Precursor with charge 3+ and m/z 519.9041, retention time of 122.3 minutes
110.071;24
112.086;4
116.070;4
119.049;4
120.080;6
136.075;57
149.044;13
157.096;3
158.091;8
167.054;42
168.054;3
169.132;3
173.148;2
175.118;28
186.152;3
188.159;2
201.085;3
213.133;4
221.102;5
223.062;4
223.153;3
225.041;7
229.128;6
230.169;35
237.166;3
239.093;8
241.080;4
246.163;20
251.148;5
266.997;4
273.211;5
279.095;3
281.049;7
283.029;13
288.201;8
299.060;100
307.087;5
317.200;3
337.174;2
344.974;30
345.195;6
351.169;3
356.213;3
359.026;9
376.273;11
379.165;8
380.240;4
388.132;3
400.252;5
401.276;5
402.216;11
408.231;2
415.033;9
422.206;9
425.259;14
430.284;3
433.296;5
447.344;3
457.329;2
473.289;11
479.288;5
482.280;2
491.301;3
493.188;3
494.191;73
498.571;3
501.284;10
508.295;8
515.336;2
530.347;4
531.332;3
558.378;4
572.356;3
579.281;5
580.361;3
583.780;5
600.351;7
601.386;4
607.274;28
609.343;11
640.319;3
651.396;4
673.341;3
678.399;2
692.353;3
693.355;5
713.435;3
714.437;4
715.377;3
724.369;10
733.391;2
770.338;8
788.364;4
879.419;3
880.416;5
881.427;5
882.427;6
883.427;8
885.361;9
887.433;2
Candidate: (tmt)-C(mmts)DIYDTM(ox)HLR (high)
Mods: a TMT 6/10/11-plex tag on the N-terminus, methylthio (MMTS) blocking on C1 and oxidation on M7
Elemental formula: C62[13C]4H105N16[15N]O20S3
Monoisotopic mass: 1556.6988 Da
Precursor error: -5.4 ppm
Matched intensity: 40%
Bonds covered: 8 of 9
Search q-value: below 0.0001
Source protein: NADH dehydrogenase [ubiquinone] 1 alpha subcomplex subunit 9, mitochondrial (Ndufa9, Q5BK63)
Observed mass: 1556.690 Da
Order taken from the database: T6-M7
Fragment assignments:
- y1, 175.118
- y2, 288.201
- y3, 425.259
- y3(2+), 213.133
- y5, 673.341
- y5(2+), 337.174
- y6, 788.364
- b1, 379.165
- b2, 494.191
- b3, 607.274
- b4, 770.338
- b5, 885.361
- y1-17, 158.091
- y3-17, 408.231
- y4-64, 508.295
- y5-64, 609.343
- y6-64, 724.369
- y7-64, 887.433
- a1, 351.169
- a3, 579.281
- parent-64(3+), 498.571
- Imm-H, 110.071
- Imm-R-17, 112.086
- Imm-Y, 136.075
- intact tag, 230.169

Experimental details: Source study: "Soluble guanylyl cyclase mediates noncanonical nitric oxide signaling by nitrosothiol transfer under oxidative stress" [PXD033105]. Organisms in this study: Mus musculus and Rattus norvegicus. For digestion, trypsin was used. Acquired on Q Exactive HF.